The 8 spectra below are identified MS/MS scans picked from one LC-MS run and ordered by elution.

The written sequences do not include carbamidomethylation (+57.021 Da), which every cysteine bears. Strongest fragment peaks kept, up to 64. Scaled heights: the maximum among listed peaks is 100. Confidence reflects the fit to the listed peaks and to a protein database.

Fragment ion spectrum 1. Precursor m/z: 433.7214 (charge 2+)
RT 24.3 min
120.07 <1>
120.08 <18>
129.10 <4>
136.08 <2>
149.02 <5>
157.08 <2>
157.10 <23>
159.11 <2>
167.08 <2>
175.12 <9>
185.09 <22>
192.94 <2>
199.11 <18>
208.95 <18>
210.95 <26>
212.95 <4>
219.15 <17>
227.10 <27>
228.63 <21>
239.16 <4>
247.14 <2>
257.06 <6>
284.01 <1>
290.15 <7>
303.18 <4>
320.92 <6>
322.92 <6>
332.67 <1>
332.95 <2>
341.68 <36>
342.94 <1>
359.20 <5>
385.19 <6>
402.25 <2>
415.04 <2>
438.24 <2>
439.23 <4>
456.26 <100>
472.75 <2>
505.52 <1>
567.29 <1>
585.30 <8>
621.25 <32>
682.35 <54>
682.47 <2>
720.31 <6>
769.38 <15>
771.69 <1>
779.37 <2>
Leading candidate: PSPQ[Deamidated]PSPR
Confidence: 99%
Assigned peaks:
m/z 175.12: y1+
m/z 359.20: y3+
m/z 456.26: y4+
m/z 228.63: y4++
m/z 585.30: y5+
m/z 682.35: y6+
m/z 341.68: y6++
m/z 769.38: y7+
m/z 385.19: y7++
m/z 185.09: b2+
m/z 438.24: y4-H2O+
m/z 439.23: y4-NH3+
m/z 567.29: y5-H2O+
m/z 332.67: y6-H2O++
m/z 167.08: b2-H2O+
m/z 157.10: a2+
m/z 199.11: internal-PQ[Deamidated]-CO
m/z 227.10: internal-PQ[Deamidated]

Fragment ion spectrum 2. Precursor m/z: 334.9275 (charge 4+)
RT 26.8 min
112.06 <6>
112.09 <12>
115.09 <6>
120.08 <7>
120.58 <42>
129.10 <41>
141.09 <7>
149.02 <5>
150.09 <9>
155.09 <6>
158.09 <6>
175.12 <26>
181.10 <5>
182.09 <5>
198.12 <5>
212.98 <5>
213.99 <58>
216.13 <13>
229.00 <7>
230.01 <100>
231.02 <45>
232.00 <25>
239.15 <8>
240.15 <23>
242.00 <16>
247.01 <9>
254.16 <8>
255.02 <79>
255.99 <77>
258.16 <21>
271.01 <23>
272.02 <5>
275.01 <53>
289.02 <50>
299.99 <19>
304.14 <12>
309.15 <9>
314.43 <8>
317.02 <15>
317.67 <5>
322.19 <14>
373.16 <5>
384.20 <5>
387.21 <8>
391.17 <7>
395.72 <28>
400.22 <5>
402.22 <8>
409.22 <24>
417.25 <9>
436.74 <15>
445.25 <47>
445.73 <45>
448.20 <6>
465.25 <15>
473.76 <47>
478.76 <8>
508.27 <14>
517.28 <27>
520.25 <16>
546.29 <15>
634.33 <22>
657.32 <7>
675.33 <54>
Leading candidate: RM[Oxidation]SGVRPQSFR
Confidence: 99%
Assigned peaks:
m/z 175.12: y1+
m/z 322.19: y2+
m/z 409.22: y3+
m/z 634.33: y5+
m/z 317.67: y5++
m/z 395.72: y6++
m/z 445.25: y7++
m/z 473.76: y8++
m/z 517.28: y9++
m/z 304.14: b2+
m/z 391.17: b3+
m/z 448.20: b4+
m/z 158.09: y1-NH3+
m/z 520.25: y4-NH3+
m/z 309.15: y5-NH3++
m/z 387.21: y6-NH3++
m/z 436.74: y7-NH3++
m/z 465.25: y8-NH3++
m/z 508.27: y9-H2O++
m/z 240.15: b2-CH4SO+
m/z 373.16: b3-H2O+
m/z 384.20: b4-CH4SO+
m/z 112.09: imm(R-NH3)
m/z 120.08: imm(F)

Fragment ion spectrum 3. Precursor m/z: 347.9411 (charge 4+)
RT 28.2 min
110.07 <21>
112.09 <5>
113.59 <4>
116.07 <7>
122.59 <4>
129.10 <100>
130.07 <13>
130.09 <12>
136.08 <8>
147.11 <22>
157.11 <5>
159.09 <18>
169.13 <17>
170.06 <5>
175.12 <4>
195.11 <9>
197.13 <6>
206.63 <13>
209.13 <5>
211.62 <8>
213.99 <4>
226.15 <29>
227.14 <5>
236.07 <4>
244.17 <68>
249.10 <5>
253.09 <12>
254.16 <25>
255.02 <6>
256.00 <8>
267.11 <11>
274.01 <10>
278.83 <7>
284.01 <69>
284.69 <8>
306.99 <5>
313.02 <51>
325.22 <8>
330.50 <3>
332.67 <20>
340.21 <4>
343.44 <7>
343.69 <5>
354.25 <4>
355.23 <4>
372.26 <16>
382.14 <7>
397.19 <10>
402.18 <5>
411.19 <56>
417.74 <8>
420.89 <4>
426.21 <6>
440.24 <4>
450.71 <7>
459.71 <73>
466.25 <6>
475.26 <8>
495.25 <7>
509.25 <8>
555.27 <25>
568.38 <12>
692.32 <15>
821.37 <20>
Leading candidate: RPWDHEPVKPK
Confidence: 99%
Assigned peaks:
m/z 147.11: y1+
m/z 244.17: y2+
m/z 122.59: y2++
m/z 372.26: y3+
m/z 568.38: y5+
m/z 284.69: y5++
m/z 417.74: y7++
m/z 278.83: y7+++
m/z 475.26: y8++
m/z 254.16: b2+
m/z 440.24: b3+
m/z 555.27: b4+
m/z 692.32: b5+
m/z 821.37: b6+
m/z 411.19: b6++
m/z 459.71: b7++
m/z 509.25: b8++
m/z 129.10: y1-H2O+
m/z 130.09: y1-NH3+
m/z 226.15: y2-H2O+
m/z 227.14: y2-NH3+
m/z 354.25: y3-H2O+
m/z 355.23: y3-NH3+
m/z 340.21: y6-H2O++
m/z 466.25: y8-H2O++
m/z 211.62: b3-H2O++
m/z 402.18: b6-H2O++
m/z 450.71: b7-H2O++
m/z 343.44: precursor-H2O++++
m/z 343.69: precursor-NH3++++
m/z 169.13: internal-PV-CO
m/z 197.13: internal-PV
m/z 249.10: internal-HE-H2O
m/z 253.09: internal-DH
m/z 267.11: internal-HE
m/z 325.22: internal-PVK
m/z 382.14: internal-DHE
m/z 110.07: imm(H)
m/z 112.09: imm(R-NH3)
m/z 159.09: imm(W)

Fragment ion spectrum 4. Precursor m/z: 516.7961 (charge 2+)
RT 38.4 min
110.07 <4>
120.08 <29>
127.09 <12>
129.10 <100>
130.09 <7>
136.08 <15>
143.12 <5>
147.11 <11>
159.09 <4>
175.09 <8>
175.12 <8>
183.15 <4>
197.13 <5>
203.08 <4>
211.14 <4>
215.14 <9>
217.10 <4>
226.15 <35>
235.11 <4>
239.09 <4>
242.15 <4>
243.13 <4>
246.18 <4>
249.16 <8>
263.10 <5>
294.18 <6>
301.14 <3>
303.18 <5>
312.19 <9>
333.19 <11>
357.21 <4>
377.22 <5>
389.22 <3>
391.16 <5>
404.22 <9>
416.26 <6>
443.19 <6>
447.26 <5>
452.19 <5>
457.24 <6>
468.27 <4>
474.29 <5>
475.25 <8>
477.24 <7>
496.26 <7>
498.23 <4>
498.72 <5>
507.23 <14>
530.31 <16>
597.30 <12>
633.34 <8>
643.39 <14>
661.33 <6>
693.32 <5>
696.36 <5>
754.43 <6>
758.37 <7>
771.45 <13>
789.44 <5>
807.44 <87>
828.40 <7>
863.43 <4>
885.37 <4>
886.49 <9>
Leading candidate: PKPLTYWK
Confidence: 99%
Assigned peaks:
m/z 147.11: y1+
m/z 333.19: y2+
m/z 496.26: y3+
m/z 597.30: y4+
m/z 807.44: y6+
m/z 404.22: y6++
m/z 468.27: y7++
m/z 226.15: b2+
m/z 886.49: b7+
m/z 129.10: y1-H2O+
m/z 130.09: y1-NH3+
m/z 294.18: internal-PLT-H2O
m/z 312.19: internal-PLT
m/z 475.25: internal-PLTY
m/z 136.08: imm(Y)
m/z 159.09: imm(W)

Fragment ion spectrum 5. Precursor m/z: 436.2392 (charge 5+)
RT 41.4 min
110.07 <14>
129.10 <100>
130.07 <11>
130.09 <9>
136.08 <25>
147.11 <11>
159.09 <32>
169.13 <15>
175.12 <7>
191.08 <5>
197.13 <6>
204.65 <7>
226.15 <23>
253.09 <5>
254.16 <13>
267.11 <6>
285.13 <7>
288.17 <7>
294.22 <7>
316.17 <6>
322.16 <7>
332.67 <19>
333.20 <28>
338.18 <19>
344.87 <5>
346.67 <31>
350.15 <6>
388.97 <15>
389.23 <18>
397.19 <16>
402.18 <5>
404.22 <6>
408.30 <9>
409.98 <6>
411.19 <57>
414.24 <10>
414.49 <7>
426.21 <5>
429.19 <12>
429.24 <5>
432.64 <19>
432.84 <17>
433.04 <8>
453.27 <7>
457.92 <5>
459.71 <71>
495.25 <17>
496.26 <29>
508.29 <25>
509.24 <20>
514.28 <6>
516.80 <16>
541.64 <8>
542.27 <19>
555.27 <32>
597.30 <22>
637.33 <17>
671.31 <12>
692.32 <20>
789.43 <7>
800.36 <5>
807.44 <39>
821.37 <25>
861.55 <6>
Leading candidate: RPWDHEPVKPKPLTYWK
Confidence: 99%
Assigned peaks:
m/z 147.11: y1+
m/z 333.20: y2+
m/z 496.26: y3+
m/z 597.30: y4+
m/z 807.44: y6+
m/z 404.22: y6++
m/z 516.80: y8++
m/z 344.87: y8+++
m/z 541.64: y13+++
m/z 254.16: b2+
m/z 555.27: b4+
m/z 692.32: b5+
m/z 346.67: b5++
m/z 821.37: b6+
m/z 411.19: b6++
m/z 459.71: b7++
m/z 509.24: b8++
m/z 129.10: y1-H2O+
m/z 130.09: y1-NH3+
m/z 316.17: y2-NH3+
m/z 789.43: y6-H2O+
m/z 508.29: y8-NH3++
m/z 402.18: b6-H2O++
m/z 432.64: precursor-H2O^5
m/z 432.84: precursor-NH3^5
m/z 169.13: internal-PV-CO
m/z 197.13: internal-PV
m/z 226.15: internal-KP
m/z 253.09: internal-DH
m/z 267.11: internal-HE
m/z 322.16: internal-YW-CO
m/z 350.15: internal-YW
m/z 110.07: imm(H)
m/z 136.08: imm(Y)
m/z 159.09: imm(W)
m/z 433.04: precursor-NH3^5 M+1

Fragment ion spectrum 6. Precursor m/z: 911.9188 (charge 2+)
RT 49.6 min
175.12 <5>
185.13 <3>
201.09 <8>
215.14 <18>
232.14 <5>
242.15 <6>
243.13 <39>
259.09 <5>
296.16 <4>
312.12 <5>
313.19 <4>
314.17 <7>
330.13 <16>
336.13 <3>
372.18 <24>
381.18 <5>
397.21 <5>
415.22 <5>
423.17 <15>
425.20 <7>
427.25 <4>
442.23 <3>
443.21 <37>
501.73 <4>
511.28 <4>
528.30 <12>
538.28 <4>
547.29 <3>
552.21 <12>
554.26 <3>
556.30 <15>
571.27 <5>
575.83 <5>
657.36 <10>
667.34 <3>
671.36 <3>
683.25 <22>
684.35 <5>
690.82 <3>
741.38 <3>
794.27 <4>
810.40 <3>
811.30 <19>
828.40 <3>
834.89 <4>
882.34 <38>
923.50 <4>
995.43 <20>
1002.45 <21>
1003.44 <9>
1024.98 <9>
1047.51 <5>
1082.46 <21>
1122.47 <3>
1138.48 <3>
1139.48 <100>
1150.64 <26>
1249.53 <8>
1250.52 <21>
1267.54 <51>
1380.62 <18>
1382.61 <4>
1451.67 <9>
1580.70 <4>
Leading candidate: LEEALQGSLAQ[Deamidated]MESCR
Confidence: 99%
Assigned peaks:
m/z 175.12: y1+
m/z 811.30: y6+
m/z 882.34: y7+
m/z 995.43: y8+
m/z 1082.46: y9+
m/z 1139.48: y10+
m/z 1267.54: y11+
m/z 1380.62: y12+
m/z 690.82: y12++
m/z 1451.67: y13+
m/z 1580.70: y14+
m/z 243.13: b2+
m/z 372.18: b3+
m/z 443.21: b4+
m/z 556.30: b5+
m/z 684.35: b6+
m/z 741.38: b7+
m/z 828.40: b8+
m/z 794.27: y6-NH3+
m/z 1249.53: y11-H2O+
m/z 1250.52: y11-NH3+
m/z 425.20: b4-H2O+
m/z 538.28: b5-H2O+
m/z 810.40: b8-H2O+
m/z 215.14: a2+
m/z 415.22: a4+
m/z 528.30: a5+
m/z 185.13: internal-AL
m/z 201.09: internal-EA
m/z 242.15: internal-LQ
m/z 259.09: internal-EE
m/z 296.16: internal-EAL-H2O
m/z 312.12: internal-EEA-H2O
m/z 313.19: internal-ALQ
m/z 314.17: internal-EAL
m/z 330.13: internal-EEA
m/z 442.23: internal-EALQ

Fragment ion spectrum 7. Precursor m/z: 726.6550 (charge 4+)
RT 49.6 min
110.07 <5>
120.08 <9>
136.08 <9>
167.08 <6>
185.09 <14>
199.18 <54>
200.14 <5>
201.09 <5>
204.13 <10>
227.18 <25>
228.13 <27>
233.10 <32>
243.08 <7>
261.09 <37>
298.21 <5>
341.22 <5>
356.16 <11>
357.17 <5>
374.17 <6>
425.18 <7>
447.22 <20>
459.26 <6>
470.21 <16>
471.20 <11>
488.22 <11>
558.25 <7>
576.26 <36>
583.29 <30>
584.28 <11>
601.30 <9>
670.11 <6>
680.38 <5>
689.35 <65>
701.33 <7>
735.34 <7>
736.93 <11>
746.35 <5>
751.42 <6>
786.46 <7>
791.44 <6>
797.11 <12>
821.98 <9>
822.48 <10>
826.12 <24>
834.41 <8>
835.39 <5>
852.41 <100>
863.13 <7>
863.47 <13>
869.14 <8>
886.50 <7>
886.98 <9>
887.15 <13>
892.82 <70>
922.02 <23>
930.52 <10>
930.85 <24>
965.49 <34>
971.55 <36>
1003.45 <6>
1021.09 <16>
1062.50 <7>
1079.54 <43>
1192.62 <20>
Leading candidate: LLAESPNHVVAEAVIQRPNIPHLQTR via the M+1 peak
Confidence: 85%
Assigned peaks:
m/z 751.42: y6+
m/z 680.38: y11++
m/z 736.93: y12++
m/z 786.46: y13++
m/z 821.98: y14++
m/z 886.50: y15++
m/z 922.02: y16++
m/z 971.55: y17++
m/z 1021.09: y18++
m/z 797.11: y21+++
m/z 826.12: y22+++
m/z 869.14: y23+++
m/z 892.82: y24+++
m/z 227.18: b2+
m/z 298.21: b3+
m/z 199.18: a2+
m/z 341.22: internal-VIQ
m/z 110.07: imm(H)
m/z 822.48: y14++ M+1

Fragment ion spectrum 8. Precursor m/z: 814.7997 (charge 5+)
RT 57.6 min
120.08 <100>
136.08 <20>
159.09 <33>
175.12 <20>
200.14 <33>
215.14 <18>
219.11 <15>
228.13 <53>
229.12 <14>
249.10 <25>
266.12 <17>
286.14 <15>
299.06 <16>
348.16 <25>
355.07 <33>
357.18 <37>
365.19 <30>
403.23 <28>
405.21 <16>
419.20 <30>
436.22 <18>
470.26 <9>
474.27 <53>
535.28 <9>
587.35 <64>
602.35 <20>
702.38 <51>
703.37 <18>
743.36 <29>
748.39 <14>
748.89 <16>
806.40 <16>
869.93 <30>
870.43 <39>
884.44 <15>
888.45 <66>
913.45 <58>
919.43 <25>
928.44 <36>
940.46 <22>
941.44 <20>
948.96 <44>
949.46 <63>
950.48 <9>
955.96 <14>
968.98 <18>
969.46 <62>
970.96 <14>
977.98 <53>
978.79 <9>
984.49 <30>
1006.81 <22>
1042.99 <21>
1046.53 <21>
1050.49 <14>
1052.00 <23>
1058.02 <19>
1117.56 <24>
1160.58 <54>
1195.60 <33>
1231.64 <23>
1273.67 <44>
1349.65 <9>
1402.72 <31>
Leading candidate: QHVAPVTSVEWHPQDSGVFAASGADHQITQWDLAVER via the M+1 peak
Confidence: 90%
Assigned peaks:
m/z 175.12: y1+
m/z 403.23: y3+
m/z 474.27: y4+
m/z 587.35: y5+
m/z 702.38: y6+
m/z 888.45: y7+
m/z 1117.56: y9+
m/z 748.39: y12++
m/z 869.93: y15++
m/z 913.45: y16++
m/z 948.96: y17++
m/z 984.49: y18++
m/z 1058.02: y19++
m/z 1349.65: y25++
m/z 266.12: b2+
m/z 365.19: b3+
m/z 436.22: b4+
m/z 928.44: b17++
m/z 977.98: b18++
m/z 940.46: y17-NH3++
m/z 249.10: b2-NH3+
m/z 348.16: b3-NH3+
m/z 419.20: b4-NH3+
m/z 919.43: b17-H2O++
m/z 968.98: b18-H2O++
m/z 969.46: b18-NH3++
m/z 1042.99: b19-NH3++
m/z 215.14: internal-IT
m/z 219.11: internal-FA
m/z 229.12: internal-VE
m/z 120.08: imm(F)
m/z 159.09: imm(W)
m/z 748.89: y12++ M+1
m/z 870.43: y15++ M+1
m/z 949.46: y17++ M+1

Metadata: Source organism: Homo sapiens. Enzymatic digestion was performed using trypsin. Spectra were acquired by HCD fragmentation.